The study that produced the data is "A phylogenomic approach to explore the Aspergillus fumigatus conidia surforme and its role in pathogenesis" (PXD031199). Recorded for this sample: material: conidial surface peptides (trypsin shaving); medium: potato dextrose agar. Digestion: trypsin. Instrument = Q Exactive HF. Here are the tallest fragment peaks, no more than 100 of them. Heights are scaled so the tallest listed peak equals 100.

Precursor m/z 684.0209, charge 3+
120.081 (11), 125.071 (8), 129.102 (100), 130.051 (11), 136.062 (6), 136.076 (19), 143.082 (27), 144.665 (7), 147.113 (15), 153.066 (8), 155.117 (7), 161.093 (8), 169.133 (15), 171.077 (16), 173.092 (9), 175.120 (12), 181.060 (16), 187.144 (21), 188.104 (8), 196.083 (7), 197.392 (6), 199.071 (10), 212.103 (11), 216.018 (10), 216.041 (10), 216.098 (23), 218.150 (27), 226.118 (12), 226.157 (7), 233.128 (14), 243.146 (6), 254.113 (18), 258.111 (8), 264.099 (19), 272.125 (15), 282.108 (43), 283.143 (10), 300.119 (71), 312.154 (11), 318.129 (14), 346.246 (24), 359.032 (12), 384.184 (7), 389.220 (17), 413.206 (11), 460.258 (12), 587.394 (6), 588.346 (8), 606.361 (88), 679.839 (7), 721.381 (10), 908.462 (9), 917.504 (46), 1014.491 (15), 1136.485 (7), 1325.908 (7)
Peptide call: [+42.0106]-SSTINTSTGNKPVDPYKAK - 0.90
Elemental formula: C88H144N24O32; Calculated monoisotopic mass: 2049.0378 Da; Intensity explained: 51%; Cleavages seen: 8 of 18; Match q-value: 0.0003; Observed mass: 2049.041 Da; Order taken from the database: S2-T3, I4-K11, P12-V13, P15-Y16
Labelled peaks:
129.10	y1-H2O
130.05	b1
136.08	immonium Y
147.11	y1
199.07	b2-H2O
218.15	y2
300.12	b3-H2O
312.15	int(PVD)
318.13	b3
346.25	y3
389.22	int(PYK)
413.21	b4-H2O
460.26	int(PYKA)
606.36	y5
721.38	y6
917.50	y8